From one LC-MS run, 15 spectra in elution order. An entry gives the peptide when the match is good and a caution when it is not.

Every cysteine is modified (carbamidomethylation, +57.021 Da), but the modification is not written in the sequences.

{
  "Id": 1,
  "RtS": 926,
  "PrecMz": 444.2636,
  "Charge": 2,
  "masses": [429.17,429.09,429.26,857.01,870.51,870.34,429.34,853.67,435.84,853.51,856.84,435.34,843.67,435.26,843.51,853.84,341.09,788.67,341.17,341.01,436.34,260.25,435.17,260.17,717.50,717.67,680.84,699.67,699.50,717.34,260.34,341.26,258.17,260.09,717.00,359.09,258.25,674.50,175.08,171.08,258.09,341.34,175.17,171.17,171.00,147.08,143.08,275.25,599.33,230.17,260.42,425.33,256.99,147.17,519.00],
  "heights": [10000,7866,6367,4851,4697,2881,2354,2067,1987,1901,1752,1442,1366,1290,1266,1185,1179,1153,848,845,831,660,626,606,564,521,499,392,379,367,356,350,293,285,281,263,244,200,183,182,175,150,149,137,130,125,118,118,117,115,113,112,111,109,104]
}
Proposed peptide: VAEEIAKK
Certainty: 0.30
Interpreted peaks: 429.17 b4; 435.34 precursor-H2O^2; 788.67 y7; 717.50 y6; 699.50 y6-H2O; 258.17 y2-NH3

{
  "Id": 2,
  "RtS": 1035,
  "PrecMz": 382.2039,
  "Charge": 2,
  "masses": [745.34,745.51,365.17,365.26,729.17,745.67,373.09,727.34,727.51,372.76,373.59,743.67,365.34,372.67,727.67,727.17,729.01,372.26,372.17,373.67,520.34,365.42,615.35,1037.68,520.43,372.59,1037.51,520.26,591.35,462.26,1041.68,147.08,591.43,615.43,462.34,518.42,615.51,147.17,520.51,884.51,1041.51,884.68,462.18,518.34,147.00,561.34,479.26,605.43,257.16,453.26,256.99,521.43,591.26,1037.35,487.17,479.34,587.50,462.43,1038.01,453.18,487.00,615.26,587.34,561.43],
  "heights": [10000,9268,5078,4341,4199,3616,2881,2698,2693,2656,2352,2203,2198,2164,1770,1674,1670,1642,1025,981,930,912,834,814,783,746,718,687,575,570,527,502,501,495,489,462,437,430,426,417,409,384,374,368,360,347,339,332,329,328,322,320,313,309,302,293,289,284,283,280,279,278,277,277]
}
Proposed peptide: unknown

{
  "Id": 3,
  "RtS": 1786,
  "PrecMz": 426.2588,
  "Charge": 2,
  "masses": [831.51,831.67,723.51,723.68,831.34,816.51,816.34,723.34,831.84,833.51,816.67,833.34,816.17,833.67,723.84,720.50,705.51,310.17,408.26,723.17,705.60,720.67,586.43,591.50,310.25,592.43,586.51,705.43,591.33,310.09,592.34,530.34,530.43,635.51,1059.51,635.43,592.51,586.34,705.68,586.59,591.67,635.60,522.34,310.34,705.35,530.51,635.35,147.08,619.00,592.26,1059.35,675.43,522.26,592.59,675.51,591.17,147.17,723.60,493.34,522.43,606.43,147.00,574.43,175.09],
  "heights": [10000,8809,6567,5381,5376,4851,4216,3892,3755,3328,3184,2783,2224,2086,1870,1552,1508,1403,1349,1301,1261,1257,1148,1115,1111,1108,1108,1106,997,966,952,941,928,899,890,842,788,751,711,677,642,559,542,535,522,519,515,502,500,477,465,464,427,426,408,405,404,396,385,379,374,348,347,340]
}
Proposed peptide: GAHNIVIK
Certainty: 0.55
Interpreted peaks: 723.51 y6; 705.51 b7; 586.43 y5; 592.51 b6; 147.08 y1; 493.34 b5; 574.43 b6-H2O

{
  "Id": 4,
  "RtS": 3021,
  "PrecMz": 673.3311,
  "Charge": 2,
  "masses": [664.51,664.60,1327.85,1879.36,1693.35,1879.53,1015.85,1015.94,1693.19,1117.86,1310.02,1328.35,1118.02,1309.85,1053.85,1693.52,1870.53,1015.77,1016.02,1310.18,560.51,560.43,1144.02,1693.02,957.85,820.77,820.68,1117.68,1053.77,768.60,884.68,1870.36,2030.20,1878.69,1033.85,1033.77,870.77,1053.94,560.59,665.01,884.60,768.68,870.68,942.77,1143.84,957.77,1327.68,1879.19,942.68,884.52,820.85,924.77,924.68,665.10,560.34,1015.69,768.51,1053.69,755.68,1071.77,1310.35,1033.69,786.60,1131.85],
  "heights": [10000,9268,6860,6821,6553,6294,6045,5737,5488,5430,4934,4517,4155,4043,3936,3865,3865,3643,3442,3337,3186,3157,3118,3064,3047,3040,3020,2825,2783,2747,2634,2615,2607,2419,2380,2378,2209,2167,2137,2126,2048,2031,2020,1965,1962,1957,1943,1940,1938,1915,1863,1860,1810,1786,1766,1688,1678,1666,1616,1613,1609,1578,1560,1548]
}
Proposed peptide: EVCHFLGVEQK
Certainty: 0.65
Interpreted peaks: 664.51 precursor-H2O^2; 1117.86 y9; 560.51 y5; 957.85 y8; 820.77 y7; 1053.77 b9-H2O; 768.60 b6-H2O; 942.77 b8; 924.77 b8-H2O; 1071.77 b9; 786.60 b6

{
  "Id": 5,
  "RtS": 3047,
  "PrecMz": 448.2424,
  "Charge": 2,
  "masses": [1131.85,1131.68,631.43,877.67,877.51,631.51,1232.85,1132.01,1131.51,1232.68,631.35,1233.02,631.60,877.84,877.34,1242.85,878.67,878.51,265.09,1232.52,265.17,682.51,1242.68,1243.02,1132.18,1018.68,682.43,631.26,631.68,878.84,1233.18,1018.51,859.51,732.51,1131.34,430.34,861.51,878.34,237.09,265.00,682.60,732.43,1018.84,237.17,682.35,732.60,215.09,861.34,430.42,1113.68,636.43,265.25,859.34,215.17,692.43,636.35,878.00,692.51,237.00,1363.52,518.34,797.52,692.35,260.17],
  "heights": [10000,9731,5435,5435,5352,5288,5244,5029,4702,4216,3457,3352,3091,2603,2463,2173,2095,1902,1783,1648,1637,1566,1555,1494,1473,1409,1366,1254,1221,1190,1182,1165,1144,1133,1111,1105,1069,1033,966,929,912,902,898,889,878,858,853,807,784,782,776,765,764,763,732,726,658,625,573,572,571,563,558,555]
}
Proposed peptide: YTLEEIK
Certainty: 0.55
Interpreted peaks: 631.43 y5; 265.09 b2; 732.51 y6; 237.09 a2; 636.43 b5; 518.34 y4; 260.17 y2

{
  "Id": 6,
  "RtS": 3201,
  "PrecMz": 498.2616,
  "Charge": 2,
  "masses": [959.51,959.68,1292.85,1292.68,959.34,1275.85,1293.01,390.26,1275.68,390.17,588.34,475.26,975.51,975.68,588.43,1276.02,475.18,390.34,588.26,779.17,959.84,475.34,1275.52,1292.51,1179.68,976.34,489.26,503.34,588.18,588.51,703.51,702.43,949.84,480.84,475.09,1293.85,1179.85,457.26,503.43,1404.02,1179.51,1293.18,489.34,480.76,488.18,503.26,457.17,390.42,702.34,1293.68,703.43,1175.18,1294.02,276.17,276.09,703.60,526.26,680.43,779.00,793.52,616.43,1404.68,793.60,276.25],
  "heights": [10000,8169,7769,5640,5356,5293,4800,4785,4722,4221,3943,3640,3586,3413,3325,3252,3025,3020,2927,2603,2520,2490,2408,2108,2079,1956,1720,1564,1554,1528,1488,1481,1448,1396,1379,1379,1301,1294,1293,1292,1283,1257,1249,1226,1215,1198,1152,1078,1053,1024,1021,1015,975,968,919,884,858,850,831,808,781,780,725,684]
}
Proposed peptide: EYSLLNTR
Certainty: 0.90
Intensity explained: 14%
Interpreted peaks: 390.26 y3; 588.34 b5-H2O; 475.26 b4-H2O; 489.26 precursor-H2O^2; 503.34 y4; 703.51 y6; 702.43 b6-H2O; 276.17 y2; 616.43 y5; 793.60 a7

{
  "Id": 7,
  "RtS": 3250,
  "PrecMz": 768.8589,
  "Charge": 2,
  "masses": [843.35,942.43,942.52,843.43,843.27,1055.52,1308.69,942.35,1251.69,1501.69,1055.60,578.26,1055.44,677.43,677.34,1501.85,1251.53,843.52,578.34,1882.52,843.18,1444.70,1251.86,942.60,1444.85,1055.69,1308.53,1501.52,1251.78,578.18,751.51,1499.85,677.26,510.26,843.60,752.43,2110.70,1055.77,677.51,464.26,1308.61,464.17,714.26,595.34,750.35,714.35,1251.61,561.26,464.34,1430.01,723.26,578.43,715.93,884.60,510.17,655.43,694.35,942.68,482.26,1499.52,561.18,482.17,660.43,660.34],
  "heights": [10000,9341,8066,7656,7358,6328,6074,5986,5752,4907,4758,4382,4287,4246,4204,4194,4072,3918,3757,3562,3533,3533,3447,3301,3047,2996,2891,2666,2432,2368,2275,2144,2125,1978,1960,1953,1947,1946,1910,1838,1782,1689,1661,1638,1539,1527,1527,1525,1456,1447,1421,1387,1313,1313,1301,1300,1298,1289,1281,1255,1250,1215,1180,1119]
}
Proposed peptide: not identified

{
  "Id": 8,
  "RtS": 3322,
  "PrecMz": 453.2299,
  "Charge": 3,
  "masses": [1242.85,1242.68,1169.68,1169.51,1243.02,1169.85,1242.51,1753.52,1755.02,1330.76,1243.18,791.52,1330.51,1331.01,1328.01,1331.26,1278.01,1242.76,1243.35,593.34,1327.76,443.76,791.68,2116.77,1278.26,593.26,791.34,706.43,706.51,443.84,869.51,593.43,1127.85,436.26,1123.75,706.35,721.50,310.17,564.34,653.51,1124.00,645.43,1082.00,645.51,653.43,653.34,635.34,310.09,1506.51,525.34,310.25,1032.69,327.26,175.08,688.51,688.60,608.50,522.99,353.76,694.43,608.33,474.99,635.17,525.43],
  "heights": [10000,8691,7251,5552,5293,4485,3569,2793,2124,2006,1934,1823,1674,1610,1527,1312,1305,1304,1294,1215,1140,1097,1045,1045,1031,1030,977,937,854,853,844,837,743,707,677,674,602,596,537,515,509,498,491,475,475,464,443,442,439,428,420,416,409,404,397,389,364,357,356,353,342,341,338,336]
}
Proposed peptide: unassigned

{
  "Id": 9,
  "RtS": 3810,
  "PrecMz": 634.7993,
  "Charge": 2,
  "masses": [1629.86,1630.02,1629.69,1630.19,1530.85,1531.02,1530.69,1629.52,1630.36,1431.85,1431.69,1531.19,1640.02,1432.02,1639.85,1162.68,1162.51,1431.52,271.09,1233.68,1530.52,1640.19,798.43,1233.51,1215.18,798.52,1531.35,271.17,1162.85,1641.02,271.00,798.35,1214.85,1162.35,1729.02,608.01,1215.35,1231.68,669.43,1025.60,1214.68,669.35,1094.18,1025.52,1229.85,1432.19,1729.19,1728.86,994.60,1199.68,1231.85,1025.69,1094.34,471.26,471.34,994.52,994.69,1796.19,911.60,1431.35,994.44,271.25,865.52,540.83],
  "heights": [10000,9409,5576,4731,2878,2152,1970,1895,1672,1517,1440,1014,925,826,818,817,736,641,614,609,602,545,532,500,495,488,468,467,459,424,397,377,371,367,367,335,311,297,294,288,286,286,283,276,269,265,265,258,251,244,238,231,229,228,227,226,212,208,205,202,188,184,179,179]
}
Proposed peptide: DQNLEFNFNK
Certainty: 0.45
Interpreted peaks: 798.43 y6; 669.43 y5; 1025.60 y8; 471.26 b4; 911.60 y7

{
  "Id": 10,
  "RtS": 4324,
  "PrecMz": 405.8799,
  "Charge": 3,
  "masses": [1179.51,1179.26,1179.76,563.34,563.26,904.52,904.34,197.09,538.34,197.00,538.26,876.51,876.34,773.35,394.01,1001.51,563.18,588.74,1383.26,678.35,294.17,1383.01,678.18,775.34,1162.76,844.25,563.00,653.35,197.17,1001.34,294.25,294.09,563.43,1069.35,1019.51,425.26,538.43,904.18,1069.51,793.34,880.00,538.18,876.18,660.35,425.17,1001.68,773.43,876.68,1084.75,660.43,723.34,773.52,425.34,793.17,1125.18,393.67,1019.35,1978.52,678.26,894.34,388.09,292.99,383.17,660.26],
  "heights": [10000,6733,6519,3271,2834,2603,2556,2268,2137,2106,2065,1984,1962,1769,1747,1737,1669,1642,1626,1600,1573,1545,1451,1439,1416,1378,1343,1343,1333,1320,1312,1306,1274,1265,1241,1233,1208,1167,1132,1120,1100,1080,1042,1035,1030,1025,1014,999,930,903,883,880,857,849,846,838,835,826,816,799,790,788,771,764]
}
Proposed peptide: SFTVKDIYDK
Certainty: 0.75
Interpreted peaks: 563.34 b5; 538.34 y4; 773.35 b7-H2O; 678.35 b6; 294.17 y7^3; 653.35 y5; 425.26 y3; 1069.51 b9; 660.35 b6-H2O; 388.09 b7-NH3^2; 383.17 y6-NH3^2

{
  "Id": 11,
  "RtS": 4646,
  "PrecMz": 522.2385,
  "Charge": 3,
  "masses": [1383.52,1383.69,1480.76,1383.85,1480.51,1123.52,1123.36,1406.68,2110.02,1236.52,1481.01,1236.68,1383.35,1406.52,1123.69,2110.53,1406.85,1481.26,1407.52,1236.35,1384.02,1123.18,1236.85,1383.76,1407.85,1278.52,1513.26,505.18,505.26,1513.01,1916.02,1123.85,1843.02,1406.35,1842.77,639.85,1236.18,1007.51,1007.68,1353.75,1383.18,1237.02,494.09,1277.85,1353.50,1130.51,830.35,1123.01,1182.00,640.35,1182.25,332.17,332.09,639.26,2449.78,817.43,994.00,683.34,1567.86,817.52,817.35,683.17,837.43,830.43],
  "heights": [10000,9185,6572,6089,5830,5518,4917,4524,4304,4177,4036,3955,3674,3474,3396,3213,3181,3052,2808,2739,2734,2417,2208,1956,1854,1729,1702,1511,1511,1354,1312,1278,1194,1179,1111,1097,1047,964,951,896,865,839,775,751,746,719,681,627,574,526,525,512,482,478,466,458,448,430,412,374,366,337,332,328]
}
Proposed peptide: SAEFNWFPGHMNK
Certainty: 0.40
Interpreted peaks: 1406.68 y11; 1277.85 y10; 1130.51 y9; 830.35 y7; 639.26 y10^2; 683.34 y6

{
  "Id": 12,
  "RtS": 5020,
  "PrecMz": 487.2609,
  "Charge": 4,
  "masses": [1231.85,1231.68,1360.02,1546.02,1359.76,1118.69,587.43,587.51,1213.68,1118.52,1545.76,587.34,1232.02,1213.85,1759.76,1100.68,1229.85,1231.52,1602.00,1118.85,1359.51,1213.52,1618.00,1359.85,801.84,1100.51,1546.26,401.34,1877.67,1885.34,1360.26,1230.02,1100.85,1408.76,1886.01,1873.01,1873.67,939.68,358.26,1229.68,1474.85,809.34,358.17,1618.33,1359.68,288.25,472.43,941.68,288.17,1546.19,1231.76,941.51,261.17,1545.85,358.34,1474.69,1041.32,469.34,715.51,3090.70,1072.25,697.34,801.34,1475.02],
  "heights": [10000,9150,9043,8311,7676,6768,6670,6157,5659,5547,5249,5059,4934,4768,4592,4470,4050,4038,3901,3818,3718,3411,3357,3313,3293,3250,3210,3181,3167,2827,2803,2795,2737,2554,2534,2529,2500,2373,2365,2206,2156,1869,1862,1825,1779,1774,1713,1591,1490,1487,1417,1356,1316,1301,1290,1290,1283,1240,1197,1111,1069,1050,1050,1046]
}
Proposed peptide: LHIGHAWDTSLQDAIIR
Certainty: 0.90
Intensity explained: 30%
Interpreted peaks: 1231.85 b11; 1360.02 b12; 1546.02 b14; 1118.69 b10; 587.43 y5; 1213.68 b11-H2O; 1100.68 b10-H2O; 401.34 y3; 358.26 y6^2; 1474.85 b13; 288.25 y2; 472.43 y4; 715.51 y6; 697.34 y6-H2O

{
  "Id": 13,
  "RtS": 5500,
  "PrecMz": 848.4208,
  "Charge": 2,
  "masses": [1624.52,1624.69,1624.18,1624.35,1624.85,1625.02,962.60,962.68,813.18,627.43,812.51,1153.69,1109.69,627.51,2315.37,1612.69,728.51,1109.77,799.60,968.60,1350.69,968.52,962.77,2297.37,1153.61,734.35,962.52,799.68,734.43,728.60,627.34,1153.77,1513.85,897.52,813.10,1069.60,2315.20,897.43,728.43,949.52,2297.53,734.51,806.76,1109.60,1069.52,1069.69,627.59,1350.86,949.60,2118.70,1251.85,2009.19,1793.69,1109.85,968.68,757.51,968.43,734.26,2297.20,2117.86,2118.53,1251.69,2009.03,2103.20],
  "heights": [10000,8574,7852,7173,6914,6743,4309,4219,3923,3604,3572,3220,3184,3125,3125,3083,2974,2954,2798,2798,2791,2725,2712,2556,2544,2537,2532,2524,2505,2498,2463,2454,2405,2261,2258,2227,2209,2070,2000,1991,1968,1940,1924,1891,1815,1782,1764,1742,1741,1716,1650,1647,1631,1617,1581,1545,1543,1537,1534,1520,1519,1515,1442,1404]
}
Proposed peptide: DPNM(ox)LFYATPEILR
Certainty: 0.45
Interpreted peaks: 962.60 y8; 627.43 y5; 1109.69 y9; 728.51 y6; 799.60 y7; 968.60 b8; 734.35 b6; 897.52 b7; 1069.60 b9

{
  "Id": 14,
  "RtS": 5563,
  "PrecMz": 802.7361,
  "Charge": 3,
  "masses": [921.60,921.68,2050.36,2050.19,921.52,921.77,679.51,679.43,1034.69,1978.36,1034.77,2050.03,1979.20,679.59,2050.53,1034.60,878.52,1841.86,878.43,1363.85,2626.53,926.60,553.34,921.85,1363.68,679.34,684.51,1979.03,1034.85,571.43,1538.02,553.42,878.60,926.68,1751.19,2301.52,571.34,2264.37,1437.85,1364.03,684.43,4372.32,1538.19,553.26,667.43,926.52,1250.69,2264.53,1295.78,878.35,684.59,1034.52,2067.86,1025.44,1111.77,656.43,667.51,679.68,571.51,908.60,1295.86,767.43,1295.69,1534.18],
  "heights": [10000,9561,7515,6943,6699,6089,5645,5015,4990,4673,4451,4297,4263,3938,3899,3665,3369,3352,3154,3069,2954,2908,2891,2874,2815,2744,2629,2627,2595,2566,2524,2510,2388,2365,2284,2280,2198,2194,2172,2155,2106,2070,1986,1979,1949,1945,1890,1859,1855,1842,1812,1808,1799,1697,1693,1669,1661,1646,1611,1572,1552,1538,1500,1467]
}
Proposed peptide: no reliable match

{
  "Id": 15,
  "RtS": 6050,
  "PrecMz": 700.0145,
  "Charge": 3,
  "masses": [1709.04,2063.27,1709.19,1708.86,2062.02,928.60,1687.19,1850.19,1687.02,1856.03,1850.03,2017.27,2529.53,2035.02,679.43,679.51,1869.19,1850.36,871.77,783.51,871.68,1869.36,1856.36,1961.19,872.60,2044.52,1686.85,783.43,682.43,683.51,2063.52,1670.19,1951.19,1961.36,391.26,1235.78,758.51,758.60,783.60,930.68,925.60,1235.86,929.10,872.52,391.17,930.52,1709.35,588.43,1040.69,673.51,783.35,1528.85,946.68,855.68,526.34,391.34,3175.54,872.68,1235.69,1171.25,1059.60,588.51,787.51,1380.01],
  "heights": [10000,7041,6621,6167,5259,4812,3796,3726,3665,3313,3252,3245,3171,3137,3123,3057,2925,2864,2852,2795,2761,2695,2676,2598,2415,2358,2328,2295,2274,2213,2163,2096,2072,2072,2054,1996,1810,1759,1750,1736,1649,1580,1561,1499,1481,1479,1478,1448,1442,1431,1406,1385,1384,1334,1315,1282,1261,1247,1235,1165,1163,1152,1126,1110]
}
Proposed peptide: M(ox)TYEEIKQLEDEILEAK
Certainty: 0.40
Interpreted peaks: 1687.19 y14; 1850.19 y15; 783.51 b6; 1951.19 y16; 925.60 y15^2; 946.68 y8; 1059.60 y9

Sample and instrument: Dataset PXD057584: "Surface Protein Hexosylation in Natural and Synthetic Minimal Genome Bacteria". Species listed for the study: Mycoplasmoides genitalium G37 and Mycoplasma mycoides subsp. capri str. GM12. Recorded for this sample: strain: JCVI-Syn3A; material: membrane-enriched cell fraction; genotype: synthetic minimal genome; medium: SP4 medium with 3 mg/mL maltose; time: stationary phase; extract: trypsin/Lys-C digest, C18 cleanup. Proteins were proteolysed with trypsin. The instrument in this experiment was LTQ Orbitrap Velos Pro. The fragment scans are low resolution (about ±0.5 m/z).